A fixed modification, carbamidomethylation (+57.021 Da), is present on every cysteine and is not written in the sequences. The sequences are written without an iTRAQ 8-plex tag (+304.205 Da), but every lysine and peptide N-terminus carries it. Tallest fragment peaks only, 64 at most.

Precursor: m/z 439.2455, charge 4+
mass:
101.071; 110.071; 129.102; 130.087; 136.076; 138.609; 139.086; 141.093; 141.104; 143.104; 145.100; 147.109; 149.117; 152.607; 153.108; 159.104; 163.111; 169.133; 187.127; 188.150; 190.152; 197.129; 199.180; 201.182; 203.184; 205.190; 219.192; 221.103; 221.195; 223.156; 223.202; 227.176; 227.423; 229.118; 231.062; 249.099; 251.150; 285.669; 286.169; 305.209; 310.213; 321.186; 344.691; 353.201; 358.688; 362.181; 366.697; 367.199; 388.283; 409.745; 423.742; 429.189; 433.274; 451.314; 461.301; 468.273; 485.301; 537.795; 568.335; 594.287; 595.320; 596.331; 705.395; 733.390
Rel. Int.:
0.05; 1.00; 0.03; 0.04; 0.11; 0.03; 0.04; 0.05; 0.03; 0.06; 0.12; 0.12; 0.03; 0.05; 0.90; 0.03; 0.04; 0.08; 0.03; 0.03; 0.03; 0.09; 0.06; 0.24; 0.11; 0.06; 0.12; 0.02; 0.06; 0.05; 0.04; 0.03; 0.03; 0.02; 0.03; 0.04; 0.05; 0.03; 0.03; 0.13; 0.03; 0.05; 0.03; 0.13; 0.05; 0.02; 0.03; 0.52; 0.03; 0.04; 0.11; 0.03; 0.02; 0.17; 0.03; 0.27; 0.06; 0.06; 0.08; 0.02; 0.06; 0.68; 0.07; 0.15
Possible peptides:
- YQHLLDDNK | high, 99%
Molecular formula: C64[13C]14H124N20[15N]2O23
Monoisotopic mass: 1752.9620 Da
Mass error: -5.2 ppm
Matched intensity: 54%
Cleavages seen: 6 of 8
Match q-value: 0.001
Precursor neutral mass: 1752.953 Da
Order not fixed by the main ion series: L5-D6, D7-N8
Annotated peaks:
Imm-Q	101.071
Imm-H	110.071
Imm-Y	136.076
int LL-CO	199.180
int HL-CO	223.156
int LL	227.176
int LD	229.118
int DD	231.062
int HL	251.150
tag ion	305.209
b3-NH3++	358.688
b3++	367.199
b4++	423.742
y1+	451.314
b1+	468.273
b6++	537.795
a2+	568.335
b2+	596.331
a3+	705.395
b3+	733.390

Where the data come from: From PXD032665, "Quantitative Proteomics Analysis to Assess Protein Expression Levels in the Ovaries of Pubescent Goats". Material from Capra hircus was analysed. Recorded for this sample: strain: Anhui white goat; material: ovary; itraq mix: prepubertal and pubertal ovaries. The proteins were cleaved with trypsin. The instrument was Q Exactive HF.